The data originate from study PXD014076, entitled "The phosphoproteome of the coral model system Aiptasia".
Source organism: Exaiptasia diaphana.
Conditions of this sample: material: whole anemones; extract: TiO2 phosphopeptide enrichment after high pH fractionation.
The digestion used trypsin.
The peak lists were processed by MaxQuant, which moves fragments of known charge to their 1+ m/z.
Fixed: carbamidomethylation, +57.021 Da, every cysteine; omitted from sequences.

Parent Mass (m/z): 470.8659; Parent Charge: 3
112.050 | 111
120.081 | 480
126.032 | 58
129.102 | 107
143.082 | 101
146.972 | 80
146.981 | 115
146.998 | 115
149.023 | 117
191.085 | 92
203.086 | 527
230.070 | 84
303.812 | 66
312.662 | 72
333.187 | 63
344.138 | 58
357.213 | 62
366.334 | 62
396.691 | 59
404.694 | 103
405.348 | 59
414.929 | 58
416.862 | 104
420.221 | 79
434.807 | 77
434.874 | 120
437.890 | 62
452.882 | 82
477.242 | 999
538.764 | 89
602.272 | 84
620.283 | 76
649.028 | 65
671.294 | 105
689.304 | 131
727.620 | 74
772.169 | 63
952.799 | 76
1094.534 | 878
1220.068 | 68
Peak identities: 333.187: y3, 420.221: y4, 477.242: y5, 312.662: y6 2+, 620.283: b6, 1094.534: y11-H3PO4, 602.272: b6-H2O, 689.304: b7-H3PO4, 191.085: a2, 120.081: immonium F
Matches:
1. SMSRTGS(ph)FGSTGR | 60%
2. S(ph)MSRTGSFGSTGR | 15%
3. SMS(ph)RTGSFGSTGR | 15%
4. SMSRT(ph)GSFGSTGR | 5%
Protein: N-myc downstream regulated (A0A913X1D2)
Protein positions: 315-327
Measured neutral mass: 1409.576 Da